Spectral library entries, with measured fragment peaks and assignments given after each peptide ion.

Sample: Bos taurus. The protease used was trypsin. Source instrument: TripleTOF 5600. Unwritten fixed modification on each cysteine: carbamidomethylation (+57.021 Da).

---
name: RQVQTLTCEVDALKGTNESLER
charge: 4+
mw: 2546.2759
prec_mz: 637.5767
mz_array: [129.100,136.077,157.117,165.091,169.097,173.109,175.120,187.130,199.067,203.100,213.096,215.130,262.090,266.148,269.130,285.170,354.707,356.247,384.230,385.216,391.134,414.156,415.217,504.173,504.266,512.295,513.289,585.340,595.327,613.353,663.297,666.836,698.411,726.426,802.482,827.456,848.407,889.442,905.430,911.946,955.458,970.500,1016.520,1017.493,1033.521,1053.585,1116.572,1117.534,1146.611,1165.455,1189.558,1194.600,1217.654,1240.640,1269.454,1271.596,1314.669,1332.688,1334.551,1383.668,1433.752,1436.727,1561.843,1720.824]
intensity_array: [135,90,91,91,90,91,253,91,135,90,91,91,91,91,91,182,91,91,91,91,91,91,91,136,361,359,108,317,146,496,180,136,136,271,135,160,136,135,1000,91,91,91,136,180,402,91,91,91,136,38,38,47,224,38,38,38,38,136,38,38,91,38,40,271]
assignment: [null,null,null,null,null,null,"y1",null,null,null,null,null,null,null,null,"b2","b6-H2O^2+","a3","b3",null,null,null,null,"internal CEVD",null,"b4",null,null,"b5-H2O","b5",null,"y12^2+",null,"b6",null,null,"y7",null,"y8",null,null,null,"y9-NH3",null,"y9",null,null,null,"y10",null,null,null,"y11",null,null,null,"y12-H2O","y12",null,"b12-H2O",null,null,null,"y15"]
Estimated probability: 99%

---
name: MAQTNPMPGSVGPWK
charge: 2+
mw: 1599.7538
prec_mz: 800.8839
mz_array: [86.096,101.073,125.070,130.072,153.099,155.078,175.090,200.105,201.102,203.088,212.101,213.086,216.099,229.120,255.077,283.138,295.175,309.095,313.168,327.131,331.139,341.166,358.158,383.151,398.172,414.182,430.251,452.198,453.218,466.189,487.269,497.237,529.216,586.335,627.290,653.347,665.338,673.365,674.330,681.329,699.347,730.381,762.340,771.412,787.321,809.437,827.436,838.369,881.443,891.436,899.464,927.422,941.476,958.464,1002.516,1038.506,1055.532,1169.584,1170.634,1264.534,1270.625,1271.670]
intensity_array: [34,93,34,34,34,50,84,50,41,81,50,84,57,42,59,51,42,42,34,47,101,68,33,34,59,34,171,42,30,42,264,25,42,101,25,42,25,25,34,34,32,42,17,34,17,34,1000,17,17,17,140,17,17,68,17,17,326,76,17,17,17,25]
assignment: [null,null,null,null,null,null,"a2","internal AQ",null,"b2","internal NP",null,"internal TN",null,null,null,null,null,null,null,"b3",null,null,null,null,"b4-H2O","y3",null,null,null,"y4",null,"b5-NH3","y5",null,null,null,"y6",null,null,null,"y7",null,null,null,"y8-H2O","y8",null,null,null,null,null,null,"y9",null,"y10-NH3","y10","y11",null,null,"y12",null]
Estimated probability: 99%

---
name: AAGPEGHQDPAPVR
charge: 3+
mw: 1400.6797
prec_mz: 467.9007
mz_array: [110.070,115.087,116.080,127.088,129.086,143.082,155.084,167.091,169.136,175.121,195.087,199.105,200.105,227.105,266.123,274.187,284.132,301.148,306.123,341.150,353.238,354.215,355.204,361.150,371.240,381.159,394.186,401.667,401.871,413.802,420.538,421.182,425.247,431.199,438.180,442.277,478.205,522.309,539.331,549.218,553.272,567.221,606.264,654.360,663.323,664.269,703.279,721.291,747.311,765.409,782.417,792.330,863.367,889.384,919.475,919.484,976.496,976.505,1105.558,1115.513,1202.601,1259.620,1330.652]
intensity_array: [18,138,18,23,10,100,41,10,16,67,12,18,20,19,18,18,19,15,15,18,13,56,14,15,318,29,14,16,26,13,18,14,13,14,31,31,34,13,1000,36,44,41,31,94,10,114,39,214,10,22,123,43,10,35,51,14,68,41,23,10,67,168,46]
assignment: ["immonium H","a2",null,"internal GP-CO","y2-NH3^2+","b2","internal GP",null,null,"y1","internal GH",null,"b3","internal PE","internal HQ","y2",null,null,null,null,null,"y3-NH3",null,null,"y3",null,null,null,null,null,null,"internal PEGH","y4-NH3",null,null,"y4","internal HQDP","y5-NH3","y5",null,"y10^2+",null,null,"y6",null,"internal PEGHQD",null,null,null,null,"y7",null,"b9",null,"y8",null,"y9",null,"y10",null,"y11","y12","y13"]
Estimated probability: 99%